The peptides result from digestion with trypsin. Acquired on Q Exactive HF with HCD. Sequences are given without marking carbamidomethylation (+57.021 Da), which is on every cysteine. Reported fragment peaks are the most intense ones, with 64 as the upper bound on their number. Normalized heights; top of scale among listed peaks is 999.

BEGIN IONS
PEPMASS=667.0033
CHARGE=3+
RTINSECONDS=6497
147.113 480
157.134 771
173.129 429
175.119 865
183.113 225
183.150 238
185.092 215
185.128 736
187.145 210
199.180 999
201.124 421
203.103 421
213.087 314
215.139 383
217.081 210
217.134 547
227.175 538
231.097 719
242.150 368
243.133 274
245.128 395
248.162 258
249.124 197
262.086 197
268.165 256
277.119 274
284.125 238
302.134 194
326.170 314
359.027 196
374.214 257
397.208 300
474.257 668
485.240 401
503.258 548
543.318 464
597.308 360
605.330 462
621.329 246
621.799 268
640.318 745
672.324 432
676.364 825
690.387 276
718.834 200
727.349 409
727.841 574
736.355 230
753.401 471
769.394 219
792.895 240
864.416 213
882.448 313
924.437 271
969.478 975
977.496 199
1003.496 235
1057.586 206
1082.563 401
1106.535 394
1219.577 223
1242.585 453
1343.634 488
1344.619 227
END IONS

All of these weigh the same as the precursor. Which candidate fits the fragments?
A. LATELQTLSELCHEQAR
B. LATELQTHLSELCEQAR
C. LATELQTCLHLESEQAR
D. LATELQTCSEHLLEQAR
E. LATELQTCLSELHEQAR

Option E: LATELQTCLSELHEQAR.

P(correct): 0.99
Annotated peaks: 969.478 [y8]; 175.119 [y1]; 157.134 [a2]; 640.318 [y5]; 185.128 [b2]; 231.097 [TE internal]; 727.841 [y12-NH3(2+)]; 503.258 [y4]; 1343.634 [y11]; 753.401 [y6]; 1242.585 [y10]; 672.324 [y11(2+)]; 173.129 [LS-CO internal]; 201.124 [LS internal]; 203.103 [TE-CO internal]; 727.349 [y12-H2O(2+)]; 485.240 [y8(2+)]; 1082.563 [y9]; 215.139 [EL-CO internal]; 242.150 [LQ internal]; 213.087 [TE-H2O internal]; 882.448 [y7]; 397.208 [b4-H2O]; 243.133 [EL internal]; 621.799 [y10(2+)]; 374.214 [y3]; 268.165 [b3-H2O]; 792.895 [y13(2+)]; 284.125 [ATE-H2O internal]; 736.355 [y12(2+)]; 183.113 [LS-H2O internal]; 217.081 [SE internal]; 262.086 [TC internal]; 302.134 [ATE internal]